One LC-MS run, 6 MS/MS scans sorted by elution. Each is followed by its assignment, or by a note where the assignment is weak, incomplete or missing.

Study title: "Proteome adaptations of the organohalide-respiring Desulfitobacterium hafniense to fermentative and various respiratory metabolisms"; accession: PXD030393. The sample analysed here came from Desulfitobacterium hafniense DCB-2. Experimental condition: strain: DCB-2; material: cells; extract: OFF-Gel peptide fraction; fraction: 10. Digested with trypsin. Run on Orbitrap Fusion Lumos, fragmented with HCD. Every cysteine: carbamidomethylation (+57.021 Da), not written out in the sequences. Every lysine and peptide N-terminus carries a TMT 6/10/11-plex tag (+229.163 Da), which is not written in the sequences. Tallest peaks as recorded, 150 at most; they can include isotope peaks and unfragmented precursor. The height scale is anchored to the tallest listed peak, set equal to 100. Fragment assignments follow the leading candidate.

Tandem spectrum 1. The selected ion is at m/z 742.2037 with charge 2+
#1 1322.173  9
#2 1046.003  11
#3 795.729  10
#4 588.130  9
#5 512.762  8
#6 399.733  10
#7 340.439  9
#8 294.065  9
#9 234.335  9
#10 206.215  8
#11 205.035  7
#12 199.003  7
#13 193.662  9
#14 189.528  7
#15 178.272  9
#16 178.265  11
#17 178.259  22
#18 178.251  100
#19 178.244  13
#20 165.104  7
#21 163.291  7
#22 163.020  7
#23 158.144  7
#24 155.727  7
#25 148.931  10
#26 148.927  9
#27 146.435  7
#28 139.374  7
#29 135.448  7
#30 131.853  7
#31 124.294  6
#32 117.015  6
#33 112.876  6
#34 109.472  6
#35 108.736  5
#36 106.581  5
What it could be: unassigned

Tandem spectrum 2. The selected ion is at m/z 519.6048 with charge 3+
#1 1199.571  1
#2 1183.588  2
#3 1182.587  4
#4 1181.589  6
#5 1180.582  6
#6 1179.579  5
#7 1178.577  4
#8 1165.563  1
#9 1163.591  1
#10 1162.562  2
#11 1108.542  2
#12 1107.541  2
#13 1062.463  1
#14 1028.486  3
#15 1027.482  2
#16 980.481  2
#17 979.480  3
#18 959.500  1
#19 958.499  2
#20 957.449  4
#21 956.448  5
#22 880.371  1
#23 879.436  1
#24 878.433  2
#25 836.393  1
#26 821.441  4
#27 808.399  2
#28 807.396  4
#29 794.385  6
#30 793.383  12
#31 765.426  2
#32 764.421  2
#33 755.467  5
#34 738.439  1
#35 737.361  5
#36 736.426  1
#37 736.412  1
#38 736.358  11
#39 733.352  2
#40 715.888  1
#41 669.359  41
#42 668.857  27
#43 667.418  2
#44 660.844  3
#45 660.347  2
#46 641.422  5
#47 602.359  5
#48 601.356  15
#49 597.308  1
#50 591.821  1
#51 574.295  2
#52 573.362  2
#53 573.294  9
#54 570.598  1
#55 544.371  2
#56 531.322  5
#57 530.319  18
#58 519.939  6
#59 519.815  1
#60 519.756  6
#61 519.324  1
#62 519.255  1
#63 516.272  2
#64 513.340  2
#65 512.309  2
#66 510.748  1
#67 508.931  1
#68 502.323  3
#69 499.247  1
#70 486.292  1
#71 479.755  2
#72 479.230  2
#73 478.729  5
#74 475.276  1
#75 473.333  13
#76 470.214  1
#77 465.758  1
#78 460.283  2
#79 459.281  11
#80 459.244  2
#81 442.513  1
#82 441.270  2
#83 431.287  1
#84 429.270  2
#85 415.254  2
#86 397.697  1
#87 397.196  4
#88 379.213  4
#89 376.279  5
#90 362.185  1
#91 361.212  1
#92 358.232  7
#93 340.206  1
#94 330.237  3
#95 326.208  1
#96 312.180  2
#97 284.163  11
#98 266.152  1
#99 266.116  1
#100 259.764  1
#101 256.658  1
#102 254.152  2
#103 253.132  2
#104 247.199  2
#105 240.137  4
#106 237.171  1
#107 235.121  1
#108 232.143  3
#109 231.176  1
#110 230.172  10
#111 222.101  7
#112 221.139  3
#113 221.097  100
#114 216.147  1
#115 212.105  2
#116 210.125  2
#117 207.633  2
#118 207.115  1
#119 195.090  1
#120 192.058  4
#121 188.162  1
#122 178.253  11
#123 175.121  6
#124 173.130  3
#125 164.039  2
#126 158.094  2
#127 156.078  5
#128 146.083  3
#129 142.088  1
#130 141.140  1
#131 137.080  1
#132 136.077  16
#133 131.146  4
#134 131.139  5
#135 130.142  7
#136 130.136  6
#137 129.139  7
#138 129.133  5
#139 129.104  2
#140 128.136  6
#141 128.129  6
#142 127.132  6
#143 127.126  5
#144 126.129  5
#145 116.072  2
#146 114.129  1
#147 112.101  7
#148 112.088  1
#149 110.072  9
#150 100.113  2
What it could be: unidentified

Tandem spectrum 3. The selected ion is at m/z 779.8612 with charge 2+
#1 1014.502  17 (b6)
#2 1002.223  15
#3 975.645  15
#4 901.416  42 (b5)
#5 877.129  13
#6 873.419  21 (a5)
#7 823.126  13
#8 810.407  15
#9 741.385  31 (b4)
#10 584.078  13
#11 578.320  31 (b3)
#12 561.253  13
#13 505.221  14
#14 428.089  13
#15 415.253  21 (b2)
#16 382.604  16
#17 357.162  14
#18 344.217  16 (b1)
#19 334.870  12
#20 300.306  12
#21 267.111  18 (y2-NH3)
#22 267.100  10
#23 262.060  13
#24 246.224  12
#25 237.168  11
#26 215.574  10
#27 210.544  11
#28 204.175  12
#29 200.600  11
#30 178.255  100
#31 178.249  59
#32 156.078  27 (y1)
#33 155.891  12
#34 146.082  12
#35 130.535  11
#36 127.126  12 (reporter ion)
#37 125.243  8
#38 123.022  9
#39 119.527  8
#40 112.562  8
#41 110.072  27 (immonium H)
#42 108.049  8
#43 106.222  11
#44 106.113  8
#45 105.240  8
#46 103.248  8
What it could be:
  NAYYCLTCQH - very likely, 90%
Explained intensity: 33%; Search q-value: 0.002

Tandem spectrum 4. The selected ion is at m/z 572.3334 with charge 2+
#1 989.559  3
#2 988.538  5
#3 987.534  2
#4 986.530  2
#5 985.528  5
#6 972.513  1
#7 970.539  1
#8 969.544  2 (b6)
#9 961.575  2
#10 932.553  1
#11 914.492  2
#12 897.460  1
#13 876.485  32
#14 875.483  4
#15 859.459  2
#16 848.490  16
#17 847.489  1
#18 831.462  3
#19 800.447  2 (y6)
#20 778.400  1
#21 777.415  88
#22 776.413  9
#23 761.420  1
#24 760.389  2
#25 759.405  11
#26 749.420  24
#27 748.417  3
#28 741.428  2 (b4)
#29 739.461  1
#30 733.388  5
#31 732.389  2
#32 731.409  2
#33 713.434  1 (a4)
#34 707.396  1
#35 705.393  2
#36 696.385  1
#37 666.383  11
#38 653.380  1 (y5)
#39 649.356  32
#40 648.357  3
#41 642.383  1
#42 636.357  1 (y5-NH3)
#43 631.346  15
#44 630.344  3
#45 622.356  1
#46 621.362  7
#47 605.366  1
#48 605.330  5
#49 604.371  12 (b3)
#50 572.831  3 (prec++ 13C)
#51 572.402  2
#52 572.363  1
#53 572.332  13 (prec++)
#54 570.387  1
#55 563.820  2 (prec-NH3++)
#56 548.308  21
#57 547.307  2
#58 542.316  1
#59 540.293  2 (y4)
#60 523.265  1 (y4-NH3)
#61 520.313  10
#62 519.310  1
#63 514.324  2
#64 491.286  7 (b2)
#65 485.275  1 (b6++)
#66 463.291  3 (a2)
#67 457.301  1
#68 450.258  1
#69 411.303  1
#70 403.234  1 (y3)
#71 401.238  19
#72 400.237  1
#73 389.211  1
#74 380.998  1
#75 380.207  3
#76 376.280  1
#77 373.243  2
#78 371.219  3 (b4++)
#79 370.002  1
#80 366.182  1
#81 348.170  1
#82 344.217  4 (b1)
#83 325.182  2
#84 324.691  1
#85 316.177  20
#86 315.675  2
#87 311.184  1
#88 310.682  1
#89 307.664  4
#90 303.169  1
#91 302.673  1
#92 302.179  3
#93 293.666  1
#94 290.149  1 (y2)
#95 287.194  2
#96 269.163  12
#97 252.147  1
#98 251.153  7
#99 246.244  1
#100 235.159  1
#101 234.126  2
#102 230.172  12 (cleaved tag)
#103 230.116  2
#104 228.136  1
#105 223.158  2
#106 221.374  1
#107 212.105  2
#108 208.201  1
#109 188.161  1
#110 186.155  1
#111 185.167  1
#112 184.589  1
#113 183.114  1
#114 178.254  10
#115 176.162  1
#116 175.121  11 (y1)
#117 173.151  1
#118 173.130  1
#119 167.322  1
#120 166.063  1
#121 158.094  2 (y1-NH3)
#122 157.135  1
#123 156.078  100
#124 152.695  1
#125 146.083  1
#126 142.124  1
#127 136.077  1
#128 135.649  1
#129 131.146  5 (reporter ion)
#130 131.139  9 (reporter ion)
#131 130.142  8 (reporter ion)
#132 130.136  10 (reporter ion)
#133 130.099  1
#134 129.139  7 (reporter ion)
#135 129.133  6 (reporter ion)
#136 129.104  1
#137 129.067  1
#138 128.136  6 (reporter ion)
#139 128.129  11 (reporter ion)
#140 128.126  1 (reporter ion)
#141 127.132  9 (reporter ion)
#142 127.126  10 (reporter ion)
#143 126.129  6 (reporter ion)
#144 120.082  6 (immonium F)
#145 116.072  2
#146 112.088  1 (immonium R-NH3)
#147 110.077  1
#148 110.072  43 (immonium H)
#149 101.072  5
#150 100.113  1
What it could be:
  NFLHLDR - likely, 65%

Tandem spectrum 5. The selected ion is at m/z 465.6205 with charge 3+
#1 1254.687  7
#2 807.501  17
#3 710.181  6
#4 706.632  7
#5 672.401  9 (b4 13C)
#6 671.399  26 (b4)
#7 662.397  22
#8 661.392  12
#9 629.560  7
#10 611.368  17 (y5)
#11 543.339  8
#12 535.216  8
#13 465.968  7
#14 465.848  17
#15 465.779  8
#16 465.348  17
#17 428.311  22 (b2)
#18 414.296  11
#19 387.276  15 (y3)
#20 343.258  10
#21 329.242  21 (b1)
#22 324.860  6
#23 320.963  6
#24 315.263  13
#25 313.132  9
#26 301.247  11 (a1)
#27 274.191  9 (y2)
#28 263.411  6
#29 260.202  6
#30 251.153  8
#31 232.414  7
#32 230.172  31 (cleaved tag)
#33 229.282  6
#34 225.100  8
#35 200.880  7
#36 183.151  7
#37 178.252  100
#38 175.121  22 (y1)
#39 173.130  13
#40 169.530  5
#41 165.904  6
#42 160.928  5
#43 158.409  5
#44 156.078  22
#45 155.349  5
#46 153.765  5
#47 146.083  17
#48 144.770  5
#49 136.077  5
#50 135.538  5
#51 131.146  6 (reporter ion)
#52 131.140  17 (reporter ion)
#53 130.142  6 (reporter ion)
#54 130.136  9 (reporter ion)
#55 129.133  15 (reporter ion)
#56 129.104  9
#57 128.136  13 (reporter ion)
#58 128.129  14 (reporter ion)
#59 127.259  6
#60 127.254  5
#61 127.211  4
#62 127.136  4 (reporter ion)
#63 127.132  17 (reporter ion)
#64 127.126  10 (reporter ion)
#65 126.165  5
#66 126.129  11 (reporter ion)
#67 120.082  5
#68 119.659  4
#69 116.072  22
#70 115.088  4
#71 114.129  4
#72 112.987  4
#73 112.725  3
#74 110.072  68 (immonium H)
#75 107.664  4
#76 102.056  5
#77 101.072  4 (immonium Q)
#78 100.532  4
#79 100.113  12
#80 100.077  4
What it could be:
  VVQDISHIVR - very likely, 90%
Explained intensity: 40%; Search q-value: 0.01

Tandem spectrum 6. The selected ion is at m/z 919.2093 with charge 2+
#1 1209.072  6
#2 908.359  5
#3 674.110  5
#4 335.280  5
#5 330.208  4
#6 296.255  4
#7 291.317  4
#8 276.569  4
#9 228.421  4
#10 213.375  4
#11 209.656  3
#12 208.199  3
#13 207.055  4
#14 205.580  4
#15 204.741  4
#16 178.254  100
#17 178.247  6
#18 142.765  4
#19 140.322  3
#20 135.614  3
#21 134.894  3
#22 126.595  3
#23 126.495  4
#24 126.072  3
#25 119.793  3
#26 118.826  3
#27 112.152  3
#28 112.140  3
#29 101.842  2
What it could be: unidentified